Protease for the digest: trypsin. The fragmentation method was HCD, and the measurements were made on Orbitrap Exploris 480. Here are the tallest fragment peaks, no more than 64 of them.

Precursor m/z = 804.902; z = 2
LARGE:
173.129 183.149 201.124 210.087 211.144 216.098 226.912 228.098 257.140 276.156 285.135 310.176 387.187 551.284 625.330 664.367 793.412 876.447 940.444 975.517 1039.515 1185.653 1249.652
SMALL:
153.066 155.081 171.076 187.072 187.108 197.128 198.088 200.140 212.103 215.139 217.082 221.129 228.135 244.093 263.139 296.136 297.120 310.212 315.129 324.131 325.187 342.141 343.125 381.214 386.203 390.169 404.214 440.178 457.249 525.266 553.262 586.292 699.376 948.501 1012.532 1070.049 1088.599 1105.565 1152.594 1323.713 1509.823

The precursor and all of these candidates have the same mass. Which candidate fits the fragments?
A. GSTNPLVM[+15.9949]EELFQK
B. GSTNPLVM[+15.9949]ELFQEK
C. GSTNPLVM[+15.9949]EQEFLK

The answer is B. The counts of b and y ions that match are 7 for A, 10 for B and 7 for C.

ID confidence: 99%
Fragment annotation: y10-CH4SO at 1185.653, y10 at 1249.652, y8 at 1039.515, y7-CH4SO at 876.447, y7 at 940.444, y8-CH4SO at 975.517, y10++ at 625.330, b3-H2O at 228.098, y4 at 551.284, y5 at 664.367, y3-NH3 at 387.187, y6 at 793.412, y2 at 276.156, y3-H2O at 386.203, y3 at 404.214, int. PLV at 310.212, int. PLVM[+15.9949]EL at 699.376, b4-H2O at 342.141, y9-CH4SO at 1088.599, y9 at 1152.594, int. M[+15.9949]EL at 390.169, int. NPL at 325.187, int. PLVM[+15.9949]E at 586.292, int. PLVM[+15.9949] at 457.249, b5-NH3 at 440.178, b4-NH3 at 343.125, b6-NH3 at 553.262